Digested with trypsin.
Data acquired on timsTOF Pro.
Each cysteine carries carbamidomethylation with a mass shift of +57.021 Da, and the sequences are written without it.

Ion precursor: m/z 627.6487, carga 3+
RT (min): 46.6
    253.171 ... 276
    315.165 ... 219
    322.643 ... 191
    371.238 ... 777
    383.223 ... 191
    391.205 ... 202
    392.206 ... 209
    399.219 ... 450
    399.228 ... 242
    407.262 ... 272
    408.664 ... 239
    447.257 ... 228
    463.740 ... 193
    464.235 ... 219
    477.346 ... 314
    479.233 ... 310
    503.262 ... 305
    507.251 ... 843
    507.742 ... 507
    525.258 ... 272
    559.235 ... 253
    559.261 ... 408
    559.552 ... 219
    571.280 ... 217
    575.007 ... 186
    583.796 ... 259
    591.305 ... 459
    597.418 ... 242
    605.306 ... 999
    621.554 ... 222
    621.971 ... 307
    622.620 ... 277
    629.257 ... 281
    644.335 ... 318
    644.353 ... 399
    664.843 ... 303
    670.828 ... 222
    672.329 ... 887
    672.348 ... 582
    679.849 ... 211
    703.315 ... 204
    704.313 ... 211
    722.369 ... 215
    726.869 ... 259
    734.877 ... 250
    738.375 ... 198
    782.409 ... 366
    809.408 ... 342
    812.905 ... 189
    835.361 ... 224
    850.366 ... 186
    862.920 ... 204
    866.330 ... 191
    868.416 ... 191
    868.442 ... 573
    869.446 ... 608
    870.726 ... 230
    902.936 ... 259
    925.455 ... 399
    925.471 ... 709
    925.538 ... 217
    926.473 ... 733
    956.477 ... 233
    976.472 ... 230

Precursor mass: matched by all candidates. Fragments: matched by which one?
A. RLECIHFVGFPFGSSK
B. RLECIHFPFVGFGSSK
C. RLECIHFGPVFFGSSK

Option C.

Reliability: 0.99
Labelled peaks:
371.238: a3
399.228: b3
507.251: b8 2+
525.258: y5
559.261: b4
605.306: b10 2+
621.971: precursor-NH3 3+
644.353: a5
672.329: y6
672.348: b5
809.408: b6
862.920: y15 2+
868.442: y8
869.446: y8 M+1
925.471: y9
926.473: y9 M+1
956.477: b7